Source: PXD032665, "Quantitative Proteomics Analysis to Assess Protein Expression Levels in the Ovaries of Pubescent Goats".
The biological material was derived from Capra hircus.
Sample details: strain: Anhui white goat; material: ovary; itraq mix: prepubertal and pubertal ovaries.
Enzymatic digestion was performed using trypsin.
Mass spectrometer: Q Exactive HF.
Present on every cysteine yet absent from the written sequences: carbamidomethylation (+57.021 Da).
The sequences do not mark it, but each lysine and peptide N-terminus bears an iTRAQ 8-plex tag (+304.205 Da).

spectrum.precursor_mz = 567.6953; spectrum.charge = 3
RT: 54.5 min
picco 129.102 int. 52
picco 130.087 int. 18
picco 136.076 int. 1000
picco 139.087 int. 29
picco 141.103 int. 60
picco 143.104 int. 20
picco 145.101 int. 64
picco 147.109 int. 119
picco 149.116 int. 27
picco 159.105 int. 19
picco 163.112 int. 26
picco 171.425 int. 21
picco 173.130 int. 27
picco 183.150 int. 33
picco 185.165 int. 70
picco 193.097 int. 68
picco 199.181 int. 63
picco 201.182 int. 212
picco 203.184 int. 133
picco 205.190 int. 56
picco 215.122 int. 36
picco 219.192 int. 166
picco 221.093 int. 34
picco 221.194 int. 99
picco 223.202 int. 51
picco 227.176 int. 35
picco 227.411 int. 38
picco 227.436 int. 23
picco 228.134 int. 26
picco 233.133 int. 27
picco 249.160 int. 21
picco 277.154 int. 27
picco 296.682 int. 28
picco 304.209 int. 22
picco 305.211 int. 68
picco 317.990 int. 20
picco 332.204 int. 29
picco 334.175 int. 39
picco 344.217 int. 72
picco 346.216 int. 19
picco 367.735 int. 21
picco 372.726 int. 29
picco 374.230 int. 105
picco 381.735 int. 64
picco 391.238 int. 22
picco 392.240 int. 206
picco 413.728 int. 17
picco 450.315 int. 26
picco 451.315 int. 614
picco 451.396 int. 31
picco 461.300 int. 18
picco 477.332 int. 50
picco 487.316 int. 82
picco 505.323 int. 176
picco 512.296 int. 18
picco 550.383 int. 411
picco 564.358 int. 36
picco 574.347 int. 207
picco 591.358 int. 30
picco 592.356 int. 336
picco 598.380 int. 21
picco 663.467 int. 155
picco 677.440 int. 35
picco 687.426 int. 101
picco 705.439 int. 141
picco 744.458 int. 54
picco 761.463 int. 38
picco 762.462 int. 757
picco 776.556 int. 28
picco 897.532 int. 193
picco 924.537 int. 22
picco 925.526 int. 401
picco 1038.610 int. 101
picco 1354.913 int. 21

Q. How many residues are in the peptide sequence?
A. Length: 10 residues.

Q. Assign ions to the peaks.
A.
| m/z | ion |
|---|---|
| 136.076 | imm Y |
| 762.462 | b5 |
| 451.315 | y1 |
| 550.383 | y2 |
| 925.526 | b6 |
| 592.356 | b3 |
| 574.347 | b3-H2O |
| 392.240 | b1 |
| 897.532 | a6 |
| 505.323 | b2 |
| 663.467 | y3 |
| 705.439 | b4 |
| 1038.610 | b7 |
| 687.426 | b4-H2O |
| 487.316 | b2-H2O |
| 305.211 | intact tag |
| 199.181 | internal LL-CO |
| 744.458 | b5-H2O |
| 477.332 | a2 |
| 334.175 | internal IGY |
| 564.358 | a3 |
| 227.176 | internal LL |
| 776.556 | y4 |
| 277.154 | internal YL |
| 249.160 | internal YL-CO |

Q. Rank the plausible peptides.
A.
  SISIGYLLVK 0.99

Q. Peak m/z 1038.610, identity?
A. The annotation at m/z 1038.610 is b7, which stands for the first 7 residues (SISIGYL), charge 1+.